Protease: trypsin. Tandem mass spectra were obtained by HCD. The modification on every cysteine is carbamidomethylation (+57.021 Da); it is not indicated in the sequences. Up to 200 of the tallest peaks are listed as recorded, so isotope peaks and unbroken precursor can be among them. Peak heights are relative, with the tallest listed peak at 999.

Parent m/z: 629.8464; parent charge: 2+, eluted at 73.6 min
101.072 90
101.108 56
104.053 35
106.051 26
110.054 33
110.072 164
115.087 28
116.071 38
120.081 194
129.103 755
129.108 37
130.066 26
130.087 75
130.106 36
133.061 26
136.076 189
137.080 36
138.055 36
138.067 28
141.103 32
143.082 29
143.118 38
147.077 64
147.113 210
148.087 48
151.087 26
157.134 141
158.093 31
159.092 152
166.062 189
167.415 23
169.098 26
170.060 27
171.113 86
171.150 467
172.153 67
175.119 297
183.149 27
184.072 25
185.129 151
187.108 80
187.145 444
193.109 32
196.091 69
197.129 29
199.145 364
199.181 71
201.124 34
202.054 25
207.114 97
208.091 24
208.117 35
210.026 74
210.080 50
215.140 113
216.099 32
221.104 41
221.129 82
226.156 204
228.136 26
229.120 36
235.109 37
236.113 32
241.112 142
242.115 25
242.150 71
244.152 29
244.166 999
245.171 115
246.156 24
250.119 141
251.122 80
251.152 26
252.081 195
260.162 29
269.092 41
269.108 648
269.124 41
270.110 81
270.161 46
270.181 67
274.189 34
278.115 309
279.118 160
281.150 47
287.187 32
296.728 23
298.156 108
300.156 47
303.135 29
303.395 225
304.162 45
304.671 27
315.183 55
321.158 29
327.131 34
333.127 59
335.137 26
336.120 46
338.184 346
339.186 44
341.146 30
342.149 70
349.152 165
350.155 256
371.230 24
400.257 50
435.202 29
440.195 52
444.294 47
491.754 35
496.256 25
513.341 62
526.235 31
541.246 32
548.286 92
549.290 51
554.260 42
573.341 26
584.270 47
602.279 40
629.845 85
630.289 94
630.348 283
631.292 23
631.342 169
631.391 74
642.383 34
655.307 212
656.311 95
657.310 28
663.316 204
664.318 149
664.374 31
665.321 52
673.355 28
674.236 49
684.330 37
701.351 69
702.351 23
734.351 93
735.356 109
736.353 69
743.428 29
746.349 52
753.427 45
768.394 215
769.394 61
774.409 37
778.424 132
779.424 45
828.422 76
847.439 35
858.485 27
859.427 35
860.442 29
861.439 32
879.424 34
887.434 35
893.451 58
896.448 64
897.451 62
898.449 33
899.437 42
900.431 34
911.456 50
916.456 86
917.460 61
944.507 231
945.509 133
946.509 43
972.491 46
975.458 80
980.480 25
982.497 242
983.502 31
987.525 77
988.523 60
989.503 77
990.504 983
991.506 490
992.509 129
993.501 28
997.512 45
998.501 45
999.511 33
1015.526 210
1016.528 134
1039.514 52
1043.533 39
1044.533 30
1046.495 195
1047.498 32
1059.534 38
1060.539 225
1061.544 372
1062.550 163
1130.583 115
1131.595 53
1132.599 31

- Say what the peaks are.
  147.113 (y1), 244.166 (y2), 400.257 (y4), 513.341 (y5), 642.383 (y6), 743.428 (y7), 944.507 (y9), 1130.583 (y10), 315.183 (b2), 746.349 (b6), 859.427 (b7), 916.456 (b8), 1015.526 (b9), 129.103 (y1-H2O), 130.087 (y1-NH3), 226.156 (y2-H2O), 298.156 (b2-NH3), 899.437 (b8-NH3), 997.512 (b9-H2O), 998.501 (b9-NH3), 101.108 (a1), 287.187 (a2), 987.525 (a9), 629.845 (p^2), 159.092 (W immonium), 245.171 (y2 iso1), 917.460 (b8 iso1), 945.509 (y9 iso1), 946.509 (y9 iso2), 988.523 (a9 iso1), 999.511 (b9-NH3 iso1), 1016.528 (b9 iso1), 1131.595 (y10 iso1), 1132.599 (y10 iso2)

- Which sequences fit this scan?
  KWSNTELGVPK (prob. 99%)